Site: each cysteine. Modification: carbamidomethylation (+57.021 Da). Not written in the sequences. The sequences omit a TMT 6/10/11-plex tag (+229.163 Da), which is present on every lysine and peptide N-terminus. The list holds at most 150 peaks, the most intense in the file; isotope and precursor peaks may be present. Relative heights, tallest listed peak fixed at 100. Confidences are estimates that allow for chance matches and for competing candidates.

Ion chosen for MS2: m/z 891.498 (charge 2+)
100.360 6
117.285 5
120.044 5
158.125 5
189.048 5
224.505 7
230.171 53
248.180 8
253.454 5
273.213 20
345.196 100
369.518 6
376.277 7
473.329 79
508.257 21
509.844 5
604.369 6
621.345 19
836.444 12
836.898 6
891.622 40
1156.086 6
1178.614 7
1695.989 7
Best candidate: N(+0.98)YIQSLTQMPK, 99%
Mods: deamidation on N1; Formula: C74[13C]8H134N16[15N]2O23S; Monoisotopic mass: 1780.9799 Da; Explained intensity: 69%; Bonds covered: 7 of 10; Species: Homo sapiens
Peak labels: 376.277 y1, 473.329 y2, 604.369 y3, 345.196 b1, 508.257 b2, 621.345 b3, 836.444 b5, 1178.614 b8, 230.171 cleaved tag

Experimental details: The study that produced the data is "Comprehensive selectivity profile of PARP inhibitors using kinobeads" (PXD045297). The sample comes from Homo sapiens. Experimental condition: material: lysate mix of HEK293, K-562, HepG2 cells and placenta; method: kinobeads pull-down, TMT labelled. Proteolysis: trypsin.